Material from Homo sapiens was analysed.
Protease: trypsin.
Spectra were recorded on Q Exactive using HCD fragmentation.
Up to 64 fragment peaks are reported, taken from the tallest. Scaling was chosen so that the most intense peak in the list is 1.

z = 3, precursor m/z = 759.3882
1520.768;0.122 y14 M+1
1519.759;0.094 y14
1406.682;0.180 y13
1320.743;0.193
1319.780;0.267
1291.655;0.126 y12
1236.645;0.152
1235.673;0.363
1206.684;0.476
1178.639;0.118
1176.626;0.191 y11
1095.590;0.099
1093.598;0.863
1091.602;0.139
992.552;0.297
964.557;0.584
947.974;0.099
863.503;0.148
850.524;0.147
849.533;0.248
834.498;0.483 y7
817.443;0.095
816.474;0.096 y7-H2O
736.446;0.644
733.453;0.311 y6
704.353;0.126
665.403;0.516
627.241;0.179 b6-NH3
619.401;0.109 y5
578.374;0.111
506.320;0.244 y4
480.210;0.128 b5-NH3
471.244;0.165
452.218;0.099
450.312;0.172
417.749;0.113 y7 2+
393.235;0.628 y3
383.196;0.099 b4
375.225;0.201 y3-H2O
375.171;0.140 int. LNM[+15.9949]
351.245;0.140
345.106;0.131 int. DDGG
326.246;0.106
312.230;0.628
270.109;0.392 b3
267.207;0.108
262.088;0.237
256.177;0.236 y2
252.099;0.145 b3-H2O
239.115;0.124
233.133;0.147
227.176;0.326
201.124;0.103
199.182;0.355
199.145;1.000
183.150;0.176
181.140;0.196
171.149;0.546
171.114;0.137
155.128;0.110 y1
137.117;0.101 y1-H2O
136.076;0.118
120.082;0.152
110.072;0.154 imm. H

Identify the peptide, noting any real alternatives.
  DGPLNM[+15.9949]ILDDGGDLTNLIHTK[+8.0142], 0.99